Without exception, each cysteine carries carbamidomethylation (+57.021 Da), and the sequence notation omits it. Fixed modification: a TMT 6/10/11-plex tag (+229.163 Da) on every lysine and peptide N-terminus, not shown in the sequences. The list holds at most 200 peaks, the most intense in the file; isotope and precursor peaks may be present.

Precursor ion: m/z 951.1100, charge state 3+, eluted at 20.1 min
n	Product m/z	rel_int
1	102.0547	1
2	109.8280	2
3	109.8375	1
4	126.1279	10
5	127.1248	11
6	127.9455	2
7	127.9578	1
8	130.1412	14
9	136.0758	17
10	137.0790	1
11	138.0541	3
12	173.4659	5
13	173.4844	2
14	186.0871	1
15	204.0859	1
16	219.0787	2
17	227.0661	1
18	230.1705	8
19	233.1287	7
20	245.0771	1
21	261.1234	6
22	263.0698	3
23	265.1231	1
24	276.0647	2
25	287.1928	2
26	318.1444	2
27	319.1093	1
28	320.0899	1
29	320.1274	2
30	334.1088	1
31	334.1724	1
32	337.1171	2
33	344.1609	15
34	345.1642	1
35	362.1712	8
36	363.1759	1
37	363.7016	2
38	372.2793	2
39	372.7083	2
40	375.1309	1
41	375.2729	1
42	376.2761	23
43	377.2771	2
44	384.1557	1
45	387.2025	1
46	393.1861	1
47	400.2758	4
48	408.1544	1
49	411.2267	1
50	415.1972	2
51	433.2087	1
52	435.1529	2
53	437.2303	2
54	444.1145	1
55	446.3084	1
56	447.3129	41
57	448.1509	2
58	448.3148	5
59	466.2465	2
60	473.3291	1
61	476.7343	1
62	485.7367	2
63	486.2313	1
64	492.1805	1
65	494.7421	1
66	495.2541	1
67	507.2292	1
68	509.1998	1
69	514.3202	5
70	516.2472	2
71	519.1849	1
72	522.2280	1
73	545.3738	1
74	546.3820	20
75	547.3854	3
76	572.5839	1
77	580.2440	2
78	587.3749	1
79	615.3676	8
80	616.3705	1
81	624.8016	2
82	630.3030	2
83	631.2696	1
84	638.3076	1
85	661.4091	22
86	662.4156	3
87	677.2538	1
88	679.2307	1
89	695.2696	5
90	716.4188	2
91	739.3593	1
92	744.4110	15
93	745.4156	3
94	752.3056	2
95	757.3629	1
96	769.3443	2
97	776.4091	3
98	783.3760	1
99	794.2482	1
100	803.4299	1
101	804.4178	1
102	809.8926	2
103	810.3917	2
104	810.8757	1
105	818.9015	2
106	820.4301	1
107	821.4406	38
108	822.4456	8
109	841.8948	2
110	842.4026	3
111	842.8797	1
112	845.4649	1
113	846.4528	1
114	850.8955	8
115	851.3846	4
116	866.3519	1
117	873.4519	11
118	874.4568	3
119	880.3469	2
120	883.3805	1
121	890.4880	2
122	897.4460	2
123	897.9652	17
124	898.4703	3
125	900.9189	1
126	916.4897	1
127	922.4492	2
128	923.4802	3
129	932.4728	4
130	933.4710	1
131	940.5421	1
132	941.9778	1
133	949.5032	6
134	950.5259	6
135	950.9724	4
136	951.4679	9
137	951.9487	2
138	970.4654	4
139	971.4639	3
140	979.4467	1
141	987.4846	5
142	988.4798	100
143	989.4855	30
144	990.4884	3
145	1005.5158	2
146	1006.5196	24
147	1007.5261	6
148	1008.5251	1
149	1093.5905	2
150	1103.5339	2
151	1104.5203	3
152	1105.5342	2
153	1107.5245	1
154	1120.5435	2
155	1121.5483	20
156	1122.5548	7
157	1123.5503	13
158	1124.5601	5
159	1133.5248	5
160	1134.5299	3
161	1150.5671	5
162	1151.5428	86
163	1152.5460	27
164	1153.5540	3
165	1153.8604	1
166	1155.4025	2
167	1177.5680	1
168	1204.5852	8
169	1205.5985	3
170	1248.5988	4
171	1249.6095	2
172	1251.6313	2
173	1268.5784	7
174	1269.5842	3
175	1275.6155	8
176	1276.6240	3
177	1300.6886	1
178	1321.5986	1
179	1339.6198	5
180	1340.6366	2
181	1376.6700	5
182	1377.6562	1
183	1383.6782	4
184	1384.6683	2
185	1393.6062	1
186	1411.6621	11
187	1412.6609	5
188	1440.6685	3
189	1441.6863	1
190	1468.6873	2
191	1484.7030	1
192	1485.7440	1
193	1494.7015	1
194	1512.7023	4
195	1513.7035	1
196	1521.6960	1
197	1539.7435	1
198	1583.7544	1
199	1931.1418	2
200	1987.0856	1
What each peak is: imm. E = 102.0547; tag reporter = 126.1279; tag reporter = 127.1248; tag reporter = 130.1412; imm. Y = 136.0758; imm. Y 13C = 137.0790; int(GQ) = 186.0871; int(AM(+15.99)) = 219.0787; int(ED-H2O) = 227.0661; intact tag = 230.1705; int(YP-CO) = 233.1287; int(ED) = 245.0771; int(YP) = 261.1234; int(M(+15.99)D) = 263.0698; int(CD) = 276.0647; b1 = 287.1928; int(M(+15.99)DG) = 320.0899; int(TAM(+15.99)) = 320.1274; int(AM(+15.99)D) = 334.1088; int(PYT-H2O) = 344.1609; int(PYT-H2O) 13C = 345.1642; int(PYT) = 362.1712; int(PYT) 13C = 363.1759; a2 = 372.2793; int(CDV) = 375.1309; y1 = 376.2761; y1 13C = 377.2771; b2 = 400.2758; y5++ = 411.2267; int(PYTA) = 433.2087; int(TAM(+15.99)D) = 435.1529; y2 = 447.3129; int(M(+15.99)DGQ) = 448.1509; y2 13C = 448.3148; y6-H2O++ = 466.2465; y7-NH3++ = 495.2541; b3 = 514.3202; y3 = 546.3820; y3 13C = 547.3854; int(PYTAM(+15.99)) = 580.2440; a4 = 587.3749; b4 = 615.3676; b4 13C = 616.3705; y4 = 661.4091; y4 13C = 662.4156; int(PYTAM(+15.99)D) = 695.2696; a5 = 716.4188; b5 = 744.4110; b5 13C = 745.4156; y5-H2O = 803.4299; y5-NH3 = 804.4178; y13-CH4SO++ = 818.9015; y5 = 821.4406; y5 13C = 822.4456; y13-H2O++ = 841.8948; y13-H2O++ 13C = 842.4026; y13++ = 850.8955; b6 = 873.4519; b6 13C = 874.4568; y6-NH3 = 932.4728; y6-NH3 13C = 933.4710; y6 = 949.5032; b7-H2O = 970.4654; b7-H2O 13C = 971.4639; b7 = 988.4798; b7 13C = 989.4855; b7 13C2 = 990.4884; y7 = 1006.5196; y7 13C = 1007.5261; y7 13C2 = 1008.5251; y8-H2O = 1103.5339; y8-NH3 = 1104.5203; y8 = 1121.5483; y8 13C = 1122.5548; a8 = 1123.5503; a8 13C = 1124.5601; b8-H2O = 1133.5248; b8-H2O 13C = 1134.5299; b8 = 1151.5428; b8 13C = 1152.5460; b8 13C2 = 1153.5540; y9-CH4SO = 1204.5852; y9-CH4SO 13C = 1205.5985; b9 = 1248.5988; b9 13C = 1249.6095; y9 = 1268.5784; y9 13C = 1269.5842; y10-CH4SO = 1275.6155; y10-CH4SO 13C = 1276.6240; y10-H2O = 1321.5986; y10 = 1339.6198; y11-CH4SO = 1376.6700; b10 = 1411.6621; b10 13C = 1412.6609; y11 = 1440.6685; a11 = 1484.7030; b11-H2O = 1494.7015; b11 = 1512.7023; b11 13C = 1513.7035; b12 = 1583.7544
Top hit: GINTEEDYPYTAM(+15.99)DGQCDVAK (confidence 99%)
Formula: C115[13C]8H189N27[15N]2O44S2
Stretches of unproven order: none

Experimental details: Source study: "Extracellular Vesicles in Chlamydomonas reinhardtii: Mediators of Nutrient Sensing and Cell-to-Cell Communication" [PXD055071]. The sample was taken from Chlamydomonas reinhardtii. Conditions of this sample: material: extracellular vesicles from culture medium. The protein sample was treated with trypsin for digestion. Spectra were recorded on Orbitrap Fusion using HCD fragmentation.